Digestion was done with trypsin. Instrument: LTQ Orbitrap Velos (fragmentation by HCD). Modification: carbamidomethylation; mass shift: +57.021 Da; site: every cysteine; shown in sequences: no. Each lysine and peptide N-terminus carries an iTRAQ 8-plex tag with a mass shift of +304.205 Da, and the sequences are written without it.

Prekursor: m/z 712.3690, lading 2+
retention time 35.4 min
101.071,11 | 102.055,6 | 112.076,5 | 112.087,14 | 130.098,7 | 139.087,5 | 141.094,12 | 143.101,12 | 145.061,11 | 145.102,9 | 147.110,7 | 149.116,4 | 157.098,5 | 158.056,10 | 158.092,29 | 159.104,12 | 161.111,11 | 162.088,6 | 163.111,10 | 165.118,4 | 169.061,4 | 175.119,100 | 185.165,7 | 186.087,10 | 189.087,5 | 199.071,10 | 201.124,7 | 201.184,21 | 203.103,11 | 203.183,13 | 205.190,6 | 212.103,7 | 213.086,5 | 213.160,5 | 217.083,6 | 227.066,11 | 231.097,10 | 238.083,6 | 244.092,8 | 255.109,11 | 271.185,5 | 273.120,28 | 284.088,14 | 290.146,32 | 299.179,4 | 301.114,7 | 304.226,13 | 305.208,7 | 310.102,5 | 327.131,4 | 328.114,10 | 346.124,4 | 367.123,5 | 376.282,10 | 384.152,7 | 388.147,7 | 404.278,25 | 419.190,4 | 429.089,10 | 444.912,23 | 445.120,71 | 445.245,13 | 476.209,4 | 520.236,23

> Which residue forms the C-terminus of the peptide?
Arginine (R).

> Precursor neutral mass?
First m/z − 1.00728, then × 2: 1422.723 Da.

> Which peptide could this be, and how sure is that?
VLSGQDTEDR
Confidence in the match: 99%

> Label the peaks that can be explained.
101.071: imm Q, 102.055: imm E, 112.087: imm R-NH3, 158.092: y1-NH3, 175.119: y1, 273.120: y2-NH3, 290.146: y2, 301.114: int. GQD, 305.208: cleaved tag, 328.114: int. DTE-H2O, 346.124: int. DTE, 388.147: int. SGQD, 404.278: b1, 419.190: y3, 520.236: y4